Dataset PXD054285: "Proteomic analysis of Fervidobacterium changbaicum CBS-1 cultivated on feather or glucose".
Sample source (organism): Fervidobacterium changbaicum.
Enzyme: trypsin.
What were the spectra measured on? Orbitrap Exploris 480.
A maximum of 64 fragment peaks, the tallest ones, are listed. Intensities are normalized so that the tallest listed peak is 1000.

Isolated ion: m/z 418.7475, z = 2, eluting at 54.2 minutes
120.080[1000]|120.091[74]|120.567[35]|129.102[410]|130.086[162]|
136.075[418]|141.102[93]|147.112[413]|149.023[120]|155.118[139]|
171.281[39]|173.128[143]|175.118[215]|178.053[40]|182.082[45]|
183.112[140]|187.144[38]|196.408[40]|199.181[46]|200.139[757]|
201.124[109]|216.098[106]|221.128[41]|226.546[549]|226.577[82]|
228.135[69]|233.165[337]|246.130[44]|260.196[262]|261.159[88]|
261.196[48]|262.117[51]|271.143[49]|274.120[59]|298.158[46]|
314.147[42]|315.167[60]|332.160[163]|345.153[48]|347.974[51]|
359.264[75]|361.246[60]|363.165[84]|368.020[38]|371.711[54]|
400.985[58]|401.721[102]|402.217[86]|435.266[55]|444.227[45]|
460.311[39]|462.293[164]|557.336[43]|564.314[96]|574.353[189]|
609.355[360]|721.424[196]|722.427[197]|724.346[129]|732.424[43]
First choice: NIFTTIK (0.95)
Mods: none
Molecular formula: C39H65N9O11
Mass error: +0.1 ppm
Share of listed intensity explained: 42%
Bonds covered: 5 of 6
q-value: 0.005
Source protein: RND transporter (CBS1_00335, A0ABX5QPI9)
Protein positions: 614-620
Organism: Fervidobacterium changbaicum
Neutral mass: 835.480 Da
Residues the ladder does not order: N1-I2
Assignments: 120.080 = imm(F) | 129.102 = y(1)-H2O | 130.086 = y(1)-NH3 | 147.112 = y(1) | 200.139 = a(2) | 228.135 = b(2) | 260.196 = y(2) | 361.246 = y(3) | 462.293 = y(4) | 609.355 = y(5)